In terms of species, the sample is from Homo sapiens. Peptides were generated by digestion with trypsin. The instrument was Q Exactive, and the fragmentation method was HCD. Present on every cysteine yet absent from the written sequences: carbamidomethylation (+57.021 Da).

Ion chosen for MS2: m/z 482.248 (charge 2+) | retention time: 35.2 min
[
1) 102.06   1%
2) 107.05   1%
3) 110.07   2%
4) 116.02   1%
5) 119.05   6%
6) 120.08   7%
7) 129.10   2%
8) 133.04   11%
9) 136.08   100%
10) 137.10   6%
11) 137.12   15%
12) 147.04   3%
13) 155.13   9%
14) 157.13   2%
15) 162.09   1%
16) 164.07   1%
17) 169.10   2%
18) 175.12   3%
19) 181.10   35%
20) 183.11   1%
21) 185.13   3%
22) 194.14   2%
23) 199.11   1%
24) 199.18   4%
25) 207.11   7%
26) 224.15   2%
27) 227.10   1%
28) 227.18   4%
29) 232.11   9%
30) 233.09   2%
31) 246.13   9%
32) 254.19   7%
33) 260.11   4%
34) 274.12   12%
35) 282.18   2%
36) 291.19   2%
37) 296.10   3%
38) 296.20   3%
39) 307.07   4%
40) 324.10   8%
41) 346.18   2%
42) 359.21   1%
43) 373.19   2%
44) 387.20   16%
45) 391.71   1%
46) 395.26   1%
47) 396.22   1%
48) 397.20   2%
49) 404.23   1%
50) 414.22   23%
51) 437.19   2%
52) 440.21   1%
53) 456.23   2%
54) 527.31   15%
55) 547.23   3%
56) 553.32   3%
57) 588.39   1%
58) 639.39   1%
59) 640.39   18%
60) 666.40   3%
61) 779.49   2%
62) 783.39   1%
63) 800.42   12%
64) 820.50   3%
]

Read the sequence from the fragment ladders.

The precursor appears at m/z 482.248 with charge 2+; its neutral mass is 962.481 Da.

y series, C-terminal end first, starting from the mass of water plus a proton (19.018):
y1 155.13: +136.11 = K(+8.01)
y2 254.19: +99.06 = V
y3 414.22: +160.03 = C(+57.02)
y4 527.31: +113.09 = L/I
y5 640.39: +113.08 = L/I
y6 800.42: +160.03 = C(+57.02)
Subtract the last y ion from the whole peptide (MH+): 163.07 = Y

b series, N-terminal end first, starting from the mass of a proton (1.007):
b2 324.10: +323.09 = maybe C(+57.02) + Y; order not shown
b3 437.19: +113.09 = L/I

The assignment is YCLICVK[+8.0142], and calculation gives its mass as 962.481 Da. The ladders do not distinguish L from I.

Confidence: firm
Annotated peaks:
- Imm-C(cam), 133.04
- Imm-Y, 136.08
- y1-18, 137.12
- y1, 155.13
- int LI-28, 199.18
- int LI, 227.18
- int CV-28, 232.11
- int CL-28, 246.13
- y2, 254.19
- int CV, 260.11
- int CL, 274.12
- a2, 296.10
- b2, 324.10
- int ICV, 373.19
- int CLI, 387.20
- y3-18, 396.22
- y3-17, 397.20
- y3, 414.22
- b3, 437.19
- y4, 527.31
- int CLIC, 547.23
- y5, 640.39
- y6, 800.42